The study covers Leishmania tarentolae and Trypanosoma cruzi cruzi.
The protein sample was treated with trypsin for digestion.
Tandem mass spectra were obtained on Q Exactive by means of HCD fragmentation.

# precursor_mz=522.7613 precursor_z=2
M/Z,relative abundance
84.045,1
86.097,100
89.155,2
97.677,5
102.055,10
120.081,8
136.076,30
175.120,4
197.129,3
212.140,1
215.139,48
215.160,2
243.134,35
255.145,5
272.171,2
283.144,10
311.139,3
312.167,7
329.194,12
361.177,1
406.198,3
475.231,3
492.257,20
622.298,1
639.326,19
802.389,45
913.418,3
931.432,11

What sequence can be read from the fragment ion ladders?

The precursor at m/z 522.7613, charge 2+, has a neutral mass of 1043.508 Da.

We read the y series from the C-terminus, starting from water plus a proton (19.018):
y1 175.120: +156.102 = R
y2 272.171: +97.051 = P
y3 329.194: +57.023 = G
y4 492.257: +163.063 = Y
y5 639.326: +147.069 = F
y6 802.389: +163.063 = Y
y7 931.432: +129.043 = E
Last y ion to MH+: 113.08 = L/I

Take a proton (1.007) as the start and read the b series from the N-terminus:
b2 243.134: +242.127 = tentatively E + L/I, or K + N, order unknown
b3 406.198: +163.064 = Y

The matched peptide reads LEYFYGPR and has a calculated mass of 1043.508 Da. Telling L from I takes more than these masses.

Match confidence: very strong
Fragment annotation: 86.097 = L/I immonium | 215.139 = a2 | 802.389 = y6 | 243.134 = b2 | 136.076 = Y immonium | 492.257 = y4 | 639.326 = y5 | 329.194 = y3 | 931.432 = y7 | 283.144 = int(YF-CO) | 102.055 = E immonium | 120.081 = F immonium | 312.167 = y3-NH3 | 255.145 = y2-NH3 | 175.120 = y1 | 475.231 = y4-NH3 | 311.139 = int(YF) | 406.198 = b3 | 913.418 = y7-H2O | 272.171 = y2 | 84.045 = E-H2O immonium | 622.298 = y5-NH3